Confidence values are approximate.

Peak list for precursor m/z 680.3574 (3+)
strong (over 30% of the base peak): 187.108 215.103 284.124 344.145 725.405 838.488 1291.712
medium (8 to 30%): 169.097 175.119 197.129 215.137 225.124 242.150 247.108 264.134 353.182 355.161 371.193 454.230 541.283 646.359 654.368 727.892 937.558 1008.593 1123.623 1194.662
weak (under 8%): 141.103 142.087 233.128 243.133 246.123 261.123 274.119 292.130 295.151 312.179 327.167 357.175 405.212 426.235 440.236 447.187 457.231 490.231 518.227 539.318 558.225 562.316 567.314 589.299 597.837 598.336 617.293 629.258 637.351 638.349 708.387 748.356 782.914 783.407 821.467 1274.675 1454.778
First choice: DVELQYPADAVLALTQHR, probability 99%
Modifications: none | Molecular formula: C90H143N25O29 | Theoretical neutral mass: 2038.0484 Da | Precursor mass error: +1.0 ppm | Explained intensity: 91% | Bonds covered: 16 of 17 | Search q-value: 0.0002 | Observed mass: 2038.050 Da | Order taken from the database: D1-V2
Peak assignments: 141.103 internal PA-CO, 169.097 internal PA, 175.119 y1, 187.108 a2, 197.129 internal LT-H2O, 215.103 b2, 215.137 internal LT, 225.124 internal EL-H2O, 233.128 internal YP-CO, 242.150 internal LQ, 243.133 internal EL, 261.123 internal YP, 264.134 internal QY-CO, 284.124 internal PAD, 292.130 internal QY, 295.151 y2-NH3, 312.179 y2, 344.145 b3, 353.182 internal ELQ-H2O, 355.161 internal PADA, 357.175 internal ADAV, 371.193 internal ELQ, 405.212 internal LQY, 440.236 y3, 447.187 internal YPAD, 454.230 internal PADAV, 457.231 b4, 541.283 y4, 562.316 y10(2+), 567.314 internal PADAVL, 597.837 y11(2+), 598.336 y11(2+)+i, 646.359 y12(2+), 654.368 y5, 725.405 y6, 727.892 y13(2+), 748.356 b6, 782.914 y14-H2O(2+), 783.407 y14-NH3(2+), 821.467 y7-NH3, 838.488 y7, 937.558 y8, 1008.593 y9, 1123.623 y10, 1194.662 y11, 1274.675 y12-NH3, 1291.712 y12, 1454.778 y13

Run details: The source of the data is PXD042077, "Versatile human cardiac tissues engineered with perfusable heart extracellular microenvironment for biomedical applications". Derived from Sus scrofa domesticus. Porcine hearts decellularized and processed to ECM hydrogel; bottom-up proteomics digestion; LC-MS/MS on Q Exactive HF. The sample: material: decellularized heart extracellular matrix hydrogel. The protease here was trypsin. The fragmentation method was HCD, and the measurements were made on Q Exactive HF.